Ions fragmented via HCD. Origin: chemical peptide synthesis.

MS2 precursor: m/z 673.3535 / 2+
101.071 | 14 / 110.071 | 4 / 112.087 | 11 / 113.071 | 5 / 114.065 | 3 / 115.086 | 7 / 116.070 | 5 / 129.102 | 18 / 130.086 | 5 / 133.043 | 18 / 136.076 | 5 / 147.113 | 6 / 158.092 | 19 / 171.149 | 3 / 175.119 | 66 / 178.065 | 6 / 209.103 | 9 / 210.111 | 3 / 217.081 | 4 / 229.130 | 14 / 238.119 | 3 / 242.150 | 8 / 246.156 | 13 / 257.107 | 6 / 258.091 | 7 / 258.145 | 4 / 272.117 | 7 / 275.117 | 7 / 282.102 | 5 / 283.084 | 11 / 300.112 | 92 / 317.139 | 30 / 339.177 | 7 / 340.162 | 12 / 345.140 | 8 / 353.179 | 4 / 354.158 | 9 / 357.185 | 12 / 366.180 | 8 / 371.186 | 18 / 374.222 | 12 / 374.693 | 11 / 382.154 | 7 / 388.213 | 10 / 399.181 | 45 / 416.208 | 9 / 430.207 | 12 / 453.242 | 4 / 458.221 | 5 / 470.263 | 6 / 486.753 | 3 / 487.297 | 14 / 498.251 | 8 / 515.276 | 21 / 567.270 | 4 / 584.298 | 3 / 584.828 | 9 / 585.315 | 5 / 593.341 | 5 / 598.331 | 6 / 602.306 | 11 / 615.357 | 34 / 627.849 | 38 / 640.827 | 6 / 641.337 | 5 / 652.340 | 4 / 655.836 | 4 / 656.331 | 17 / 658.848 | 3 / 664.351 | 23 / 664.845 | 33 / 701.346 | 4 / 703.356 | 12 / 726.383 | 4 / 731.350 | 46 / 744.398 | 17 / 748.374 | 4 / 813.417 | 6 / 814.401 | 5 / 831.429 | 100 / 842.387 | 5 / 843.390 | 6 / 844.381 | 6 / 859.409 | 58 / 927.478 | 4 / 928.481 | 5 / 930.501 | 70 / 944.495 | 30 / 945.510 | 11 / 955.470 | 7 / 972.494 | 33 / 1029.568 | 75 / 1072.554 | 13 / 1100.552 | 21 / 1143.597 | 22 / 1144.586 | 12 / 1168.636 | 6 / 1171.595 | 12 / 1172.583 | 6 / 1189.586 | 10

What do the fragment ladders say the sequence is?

The precursor m/z of 673.3535 at charge 2+ translates to a neutral mass of 1344.692 Da.

y-ion series, C-terminus onward, starting at 19.018 (water plus a proton):
y1 175.119: +156.101 = R
y2 246.156: +71.037 = A
y4 487.297: +241.141 = perhaps L/I + Q (order unknown)
y5 615.357: +128.060 = Q
y6 744.398: +129.041 = E
y7 831.429: +87.031 = S
y8 930.501: +99.072 = V
y9 1029.568: +99.067 = V
Going from the last y ion to the whole peptide (MH+): 316.13 = perhaps C(+57.02) + R (order unknown)

Start at 1.007 (a proton) and follow the b series from the N-terminus:
b2 317.139: +316.132 = perhaps C(+57.02) + R (order unknown)
b3 416.208: +99.069 = V
b4 515.276: +99.068 = V
b5 602.306: +87.030 = S
b6 731.350: +129.044 = E
b7 859.409: +128.059 = Q
b8 972.494: +113.085 = L/I
b9 1100.552: +128.058 = Q
b10 1171.595: +71.043 = A
From: last b ion; to: whole peptide (MH+ - H2O); difference: 156.09 = R

Putting the steps together: [316.132]VVSEQLQAR. This is not a full sequence. L is written for L/I.

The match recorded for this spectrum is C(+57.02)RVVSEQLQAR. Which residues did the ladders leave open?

- C(+57.02)R: calculated 316.132, observed 316.132
The peptide's calculated mass is 1344.693 Da.

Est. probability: 99%
Peak annotations:
m/z 101.071: Imm-Q
m/z 112.087: Imm-R-NH3
m/z 133.043: a1
m/z 158.092: y1-NH3
m/z 175.119: y1
m/z 217.081: int(SE)
m/z 229.130: y2-NH3
m/z 242.150: int(QL)
m/z 246.156: y2
m/z 300.112: b2-NH3
m/z 317.139: b2
m/z 345.140: int(SEQ)
m/z 357.185: y3-NH3
m/z 366.180: b6++
m/z 388.213: a3
m/z 399.181: b3-NH3
m/z 416.208: b3
m/z 430.207: b7++
m/z 486.753: b8++
m/z 487.297: y4
m/z 498.251: b4-NH3
m/z 515.276: b4
m/z 584.298: b5-H2O
m/z 584.828: y10-NH3++
m/z 593.341: y10++
m/z 598.331: y5-NH3
m/z 602.306: b5
m/z 615.357: y5
m/z 664.351: p-H2O++
m/z 664.845: p-NH3++
m/z 703.356: a6
m/z 726.383: y6-H2O
m/z 731.350: b6
m/z 744.398: y6
m/z 813.417: y7-H2O
m/z 814.401: y7-NH3
m/z 831.429: y7
m/z 842.387: b7-NH3
m/z 859.409: b7
m/z 930.501: y8
m/z 944.495: a8
m/z 955.470: b8-NH3
m/z 972.494: b8
m/z 1029.568: y9
m/z 1072.554: a9
m/z 1100.552: b9
m/z 1143.597: a10
m/z 1168.636: y10-NH3
m/z 1171.595: b10